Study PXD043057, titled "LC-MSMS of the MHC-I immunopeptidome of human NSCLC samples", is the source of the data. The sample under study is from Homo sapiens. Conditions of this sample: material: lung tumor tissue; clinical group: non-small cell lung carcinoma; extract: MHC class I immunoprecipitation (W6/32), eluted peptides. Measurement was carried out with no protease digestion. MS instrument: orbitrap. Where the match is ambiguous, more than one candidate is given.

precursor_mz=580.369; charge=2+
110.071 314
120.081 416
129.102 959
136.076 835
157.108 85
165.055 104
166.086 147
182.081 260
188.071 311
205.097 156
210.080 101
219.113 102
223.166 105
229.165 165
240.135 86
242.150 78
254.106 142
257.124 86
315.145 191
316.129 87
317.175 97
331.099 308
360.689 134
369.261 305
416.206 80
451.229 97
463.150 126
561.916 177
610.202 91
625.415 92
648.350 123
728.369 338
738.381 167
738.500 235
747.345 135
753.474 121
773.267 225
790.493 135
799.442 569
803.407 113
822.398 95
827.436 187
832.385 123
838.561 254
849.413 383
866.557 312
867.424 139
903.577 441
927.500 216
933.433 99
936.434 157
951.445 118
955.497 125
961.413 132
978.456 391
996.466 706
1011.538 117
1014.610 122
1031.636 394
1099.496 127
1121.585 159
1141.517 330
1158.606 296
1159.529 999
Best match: KQIIRNIKF, probability 0.99
Molecular formula: C54H94N16O12
Explained intensity: 17%
Species: Homo sapiens
Labelled peaks:
* 903.58 = y7
* 120.08 = imm. F
* 1031.64 = y8
* 866.56 = b7
* 838.56 = a7
* 229.17 = a2
* 166.09 = y1
* 790.49 = y6
* 1014.61 = y8-17
* 753.47 = b6
* 240.14 = b2-17